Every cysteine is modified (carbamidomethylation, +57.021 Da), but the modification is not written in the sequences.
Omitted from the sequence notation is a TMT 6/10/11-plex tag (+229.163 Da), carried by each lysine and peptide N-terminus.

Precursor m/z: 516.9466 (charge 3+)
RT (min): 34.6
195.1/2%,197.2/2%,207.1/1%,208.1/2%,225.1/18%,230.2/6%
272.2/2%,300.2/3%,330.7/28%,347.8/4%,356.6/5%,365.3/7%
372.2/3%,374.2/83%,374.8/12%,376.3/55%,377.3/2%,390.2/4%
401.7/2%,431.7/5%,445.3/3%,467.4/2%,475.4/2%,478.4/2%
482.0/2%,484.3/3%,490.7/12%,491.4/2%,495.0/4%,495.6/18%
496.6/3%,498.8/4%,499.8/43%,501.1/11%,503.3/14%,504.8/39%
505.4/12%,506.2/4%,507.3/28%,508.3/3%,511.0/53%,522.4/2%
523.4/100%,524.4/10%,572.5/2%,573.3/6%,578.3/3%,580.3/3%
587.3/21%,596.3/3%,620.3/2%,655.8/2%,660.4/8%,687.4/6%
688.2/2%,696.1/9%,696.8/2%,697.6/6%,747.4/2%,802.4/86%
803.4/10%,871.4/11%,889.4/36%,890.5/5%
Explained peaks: y3++ (330.7) | y4++ (374.2) | y1 (376.3) | y1 M+1 (377.3) | b1 (390.2) | y5++ (431.7) | b6++ (445.3) | b2 (503.3) | b7-H2O++ (504.8) | p-H2O+++ (511.0) | y2 (523.4) | y2 M+1 (524.4) | y8++ (580.3) | b8++ (587.3) | y3 (660.4) | b4 (687.4) | y4 (747.4) | b5 (802.4) | b5 M+1 (803.4) | b6-H2O (871.4) | b6 (889.4) | b6 M+1 (890.5)
Potential peptides:
#1 CLPSDSHFK: 99%
Modifications: only the fixed ones
Monoisotopic mass: 1547.8172 Da
Precursor error: +0.5 ppm
Cleavages seen: 7 of 8
Protein match: Serine protease FAM111B (FAM111B, Q6SJ93)
Location: 149-157
Protein's organism: Homo sapiens
Neutral mass: 1547.818 Da
Residues the ladder does not order: P3-S4

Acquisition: Sample source (organism): Homo sapiens. The digestion used trypsin. Data were collected with CID fragmentation on Orbitrap Fusion Lumos. Low-resolution MS/MS; allow 0.5 m/z on fragment masses.